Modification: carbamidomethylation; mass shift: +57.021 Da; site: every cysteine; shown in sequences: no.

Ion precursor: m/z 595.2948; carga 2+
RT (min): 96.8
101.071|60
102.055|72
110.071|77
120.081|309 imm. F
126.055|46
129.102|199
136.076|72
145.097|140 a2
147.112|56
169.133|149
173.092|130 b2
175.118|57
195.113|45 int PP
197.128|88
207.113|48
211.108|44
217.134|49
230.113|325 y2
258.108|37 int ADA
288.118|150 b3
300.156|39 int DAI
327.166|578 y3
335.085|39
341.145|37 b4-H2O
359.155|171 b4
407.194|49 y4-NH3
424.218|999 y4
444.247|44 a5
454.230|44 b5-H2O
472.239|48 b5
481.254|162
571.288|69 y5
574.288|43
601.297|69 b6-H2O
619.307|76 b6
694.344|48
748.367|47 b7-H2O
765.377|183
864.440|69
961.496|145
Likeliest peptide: TADAIFFPPPN
Match confidence: 99%
Chemical formula: C57H80N12O16; Monoisotopic mass: 1188.5815 Da; Precursor error: -5.4 ppm; Intensity explained: 67%; Bond coverage: 8 of 10; Precursor neutral mass: 1188.575 Da; Residues whose order the peaks leave open: T1-A2, P10-N11

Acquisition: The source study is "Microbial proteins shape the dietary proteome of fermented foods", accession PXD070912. Sample conditions: material: tempeh; extract: SDS lysate, S-Trap tryptic peptides. Digestion was done with trypsin. Acquired on Orbitrap Exploris 480 with HCD.